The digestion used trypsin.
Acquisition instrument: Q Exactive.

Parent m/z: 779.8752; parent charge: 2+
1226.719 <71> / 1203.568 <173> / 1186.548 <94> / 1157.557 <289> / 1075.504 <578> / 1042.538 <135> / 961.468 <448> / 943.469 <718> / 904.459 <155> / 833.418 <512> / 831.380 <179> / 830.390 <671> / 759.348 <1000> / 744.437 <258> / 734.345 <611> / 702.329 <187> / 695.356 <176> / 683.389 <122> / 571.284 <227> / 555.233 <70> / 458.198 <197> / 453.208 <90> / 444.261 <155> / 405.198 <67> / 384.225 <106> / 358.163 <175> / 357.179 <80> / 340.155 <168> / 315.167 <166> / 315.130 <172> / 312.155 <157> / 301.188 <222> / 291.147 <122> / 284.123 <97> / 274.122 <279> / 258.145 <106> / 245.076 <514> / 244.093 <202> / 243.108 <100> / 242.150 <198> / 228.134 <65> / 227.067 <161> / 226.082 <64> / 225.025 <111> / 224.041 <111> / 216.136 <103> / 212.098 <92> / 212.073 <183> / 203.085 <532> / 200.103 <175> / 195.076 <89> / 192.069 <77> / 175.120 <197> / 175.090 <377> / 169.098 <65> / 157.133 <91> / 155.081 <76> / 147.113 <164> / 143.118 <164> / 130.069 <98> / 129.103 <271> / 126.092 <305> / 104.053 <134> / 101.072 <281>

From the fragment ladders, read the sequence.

The precursor ion (m/z 779.8752, charge 2+) has a neutral mass of 1557.736 Da.

Starting from water plus a proton (19.018), the y series reads from the C-terminus:
y1 147.113: +128.095 = K
y3 405.198: +258.085 = perhaps E + E
y 702.329: +297.131 = unidentified residues
y 759.348: +57.019 = G
y 830.390: +71.042 = A
y 943.469: +113.079 = L/I
y 1042.538: +99.069 = V
y 1157.557: +115.019 = D
From the final y ion to the full peptide (MH+): 401.19 = unidentified residues

Beginning at a proton (1.007), read the b ions from the N-terminus:
b2 203.085: +202.078 = a mass that would fit A + M, or C + V, or D + S, or T + T
b3 274.122: +71.037 = A

b 274.122 plus y 1157.557 differs from the neutral mass plus two protons by 128.07 = Q

Partial sequence: [202.078]AQDVLAG[297.131][258.085]K. Mass does not tell L from I, so L stands for either.

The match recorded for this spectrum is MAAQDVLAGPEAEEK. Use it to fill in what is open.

202.078: MA, 202.078 by calculation
297.131: PEA, 297.132 by calculation
258.085: EE, 258.085 by calculation
Calculated mass 1557.734 Da; observed 1557.736 Da.

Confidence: near certain, 99%
Identified fragments: 759.348 = y7+, 943.469 = y9+, 830.390 = y8+, 203.085 = b2+, 175.090 = a2+, 1157.557 = y11+, 101.072 = immonium Q, 274.122 = b3+, 129.103 = y1-H2O+, 242.150 = int. LAG, 702.329 = y6+, 315.130 = int. AQD, 147.113 = y1+, 1042.538 = y10+, 104.053 = immonium M, 258.145 = y2-H2O+, 284.123 = int. GPE, 405.198 = y3+